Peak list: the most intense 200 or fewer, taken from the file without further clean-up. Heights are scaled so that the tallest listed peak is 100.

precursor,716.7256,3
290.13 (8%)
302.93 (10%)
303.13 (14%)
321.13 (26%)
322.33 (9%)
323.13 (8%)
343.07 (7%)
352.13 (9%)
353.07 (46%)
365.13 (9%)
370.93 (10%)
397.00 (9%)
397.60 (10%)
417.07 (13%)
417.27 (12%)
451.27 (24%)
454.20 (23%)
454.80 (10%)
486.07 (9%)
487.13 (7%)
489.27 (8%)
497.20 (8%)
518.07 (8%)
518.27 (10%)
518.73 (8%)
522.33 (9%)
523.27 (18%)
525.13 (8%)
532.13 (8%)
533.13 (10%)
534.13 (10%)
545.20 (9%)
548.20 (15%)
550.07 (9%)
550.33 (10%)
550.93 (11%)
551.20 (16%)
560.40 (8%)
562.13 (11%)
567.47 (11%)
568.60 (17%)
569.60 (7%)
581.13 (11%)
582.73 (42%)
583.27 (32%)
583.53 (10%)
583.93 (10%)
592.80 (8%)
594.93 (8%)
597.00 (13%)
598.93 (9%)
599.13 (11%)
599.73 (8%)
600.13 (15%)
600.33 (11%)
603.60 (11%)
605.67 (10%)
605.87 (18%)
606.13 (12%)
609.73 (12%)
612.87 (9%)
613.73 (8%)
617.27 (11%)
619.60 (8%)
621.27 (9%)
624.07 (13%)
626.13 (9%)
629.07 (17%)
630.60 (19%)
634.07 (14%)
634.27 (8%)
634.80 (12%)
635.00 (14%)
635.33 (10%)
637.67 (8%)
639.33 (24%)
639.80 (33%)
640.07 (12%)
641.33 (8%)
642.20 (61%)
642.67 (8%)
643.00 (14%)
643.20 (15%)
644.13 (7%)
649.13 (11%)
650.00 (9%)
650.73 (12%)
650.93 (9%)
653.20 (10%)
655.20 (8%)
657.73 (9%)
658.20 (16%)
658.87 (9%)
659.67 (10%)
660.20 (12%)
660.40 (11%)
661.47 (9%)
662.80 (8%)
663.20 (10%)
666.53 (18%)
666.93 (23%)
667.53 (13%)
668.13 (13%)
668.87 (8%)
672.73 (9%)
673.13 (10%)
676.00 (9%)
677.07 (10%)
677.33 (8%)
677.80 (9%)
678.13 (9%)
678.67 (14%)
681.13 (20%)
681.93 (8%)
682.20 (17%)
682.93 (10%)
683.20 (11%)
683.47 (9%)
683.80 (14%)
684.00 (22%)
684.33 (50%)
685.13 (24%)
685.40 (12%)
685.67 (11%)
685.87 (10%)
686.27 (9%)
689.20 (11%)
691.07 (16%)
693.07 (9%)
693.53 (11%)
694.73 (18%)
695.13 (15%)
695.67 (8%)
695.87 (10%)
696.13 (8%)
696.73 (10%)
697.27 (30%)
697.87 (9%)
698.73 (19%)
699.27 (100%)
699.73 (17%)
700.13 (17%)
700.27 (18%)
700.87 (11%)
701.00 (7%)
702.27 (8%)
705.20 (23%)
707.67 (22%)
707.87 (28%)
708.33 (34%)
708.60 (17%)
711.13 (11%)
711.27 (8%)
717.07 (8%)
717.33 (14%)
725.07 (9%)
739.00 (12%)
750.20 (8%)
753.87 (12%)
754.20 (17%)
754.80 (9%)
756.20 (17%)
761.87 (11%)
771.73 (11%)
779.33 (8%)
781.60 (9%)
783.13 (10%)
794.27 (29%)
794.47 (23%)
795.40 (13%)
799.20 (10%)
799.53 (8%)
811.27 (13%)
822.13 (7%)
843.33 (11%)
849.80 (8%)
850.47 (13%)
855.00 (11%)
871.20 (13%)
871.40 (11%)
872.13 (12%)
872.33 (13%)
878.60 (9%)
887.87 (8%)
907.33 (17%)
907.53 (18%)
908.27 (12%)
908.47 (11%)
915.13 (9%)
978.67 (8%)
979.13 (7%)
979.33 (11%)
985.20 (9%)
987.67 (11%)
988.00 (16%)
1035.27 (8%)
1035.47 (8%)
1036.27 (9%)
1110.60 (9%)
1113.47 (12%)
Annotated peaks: y2+ = 417.07, y4+ = 545.20, y5+ = 642.20, y6+ = 756.20, y7+ = 871.40, y9+ = 1113.47, b2+ = 532.13, b4+ = 794.27, b5+ = 907.53, b6+ = 1035.47, b7++ = 582.73, b8++ = 639.80, b9++ = 697.27
Best match: (+304.21)-NIYVLQELDNPGAK(+114.03)R (prob. 40%)

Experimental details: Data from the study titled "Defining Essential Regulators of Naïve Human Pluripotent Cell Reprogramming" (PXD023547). Taxonomy: Homo sapiens. The sample: material: pluripotent stem cell chromatin; extract: anti-PCGF3+5 chromatin immunoprecipitation (RIME). Enzymatic digestion was performed using trypsin. Fragmentation was carried out by CID, with Orbitrap Fusion Lumos as the instrument. Fragment tolerance: 0.5 m/z.